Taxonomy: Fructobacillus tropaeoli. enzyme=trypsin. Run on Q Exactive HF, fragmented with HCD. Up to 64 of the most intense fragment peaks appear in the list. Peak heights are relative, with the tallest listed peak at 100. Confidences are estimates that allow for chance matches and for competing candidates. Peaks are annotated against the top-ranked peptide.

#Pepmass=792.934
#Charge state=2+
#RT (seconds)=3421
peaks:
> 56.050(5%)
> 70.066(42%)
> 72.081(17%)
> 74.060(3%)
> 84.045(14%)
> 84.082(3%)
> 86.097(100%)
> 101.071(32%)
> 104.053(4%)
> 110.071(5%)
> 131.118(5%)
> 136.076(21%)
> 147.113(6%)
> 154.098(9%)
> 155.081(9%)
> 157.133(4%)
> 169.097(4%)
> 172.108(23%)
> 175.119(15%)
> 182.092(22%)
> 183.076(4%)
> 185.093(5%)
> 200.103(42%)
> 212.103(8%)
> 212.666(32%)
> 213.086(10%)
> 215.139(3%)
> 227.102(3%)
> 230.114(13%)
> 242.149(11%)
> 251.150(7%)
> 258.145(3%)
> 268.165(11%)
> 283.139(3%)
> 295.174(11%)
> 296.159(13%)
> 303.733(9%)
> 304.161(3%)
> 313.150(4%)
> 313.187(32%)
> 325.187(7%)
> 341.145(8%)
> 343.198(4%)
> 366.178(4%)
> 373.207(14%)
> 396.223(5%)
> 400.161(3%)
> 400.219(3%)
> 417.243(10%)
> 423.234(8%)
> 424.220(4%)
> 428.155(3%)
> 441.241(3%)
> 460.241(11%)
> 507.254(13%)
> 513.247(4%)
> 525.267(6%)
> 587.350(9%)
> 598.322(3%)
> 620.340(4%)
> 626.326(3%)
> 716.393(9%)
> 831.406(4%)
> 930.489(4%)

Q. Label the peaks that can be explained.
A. y1 at 175.12 | y2 at 304.16 | y3 at 417.24 | y5 at 587.35 | y6 at 716.39 | y8 at 930.49 | b2 at 200.10 | b3 at 313.19 | b4 at 441.24 | y3-NH3 at 400.22 | b2-H2O at 182.09 | b2-NH3 at 183.08 | b3-H2O at 295.17 | b3-NH3 at 296.16 | b4-H2O at 423.23 | b4-NH3 at 424.22 | b5-NH3 at 525.27 | a1 at 101.07 | a2 at 172.11 | int(QT-H2O) at 212.10 | int(TL) at 215.14 | int(QT) at 230.11 | int(IQ) at 242.15 | int(IQT-H2O) at 325.19 | int(IQT) at 343.20 | immonium V at 72.08 | immonium T at 74.06 | immonium E-H2O at 84.05 | immonium L/I at 86.10

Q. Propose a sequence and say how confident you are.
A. QAIQTLVDEGILER
Posterior probability: 99%
Probable co-eluting peptide: IHDFIMSLPDQYDTQISPEK (3+), giving y1 at 147.11 | b2 at 251.15 | b3 at 366.18 | y3 at 373.21 | y4 at 460.24 | b4 at 513.25 | b5 at 626.33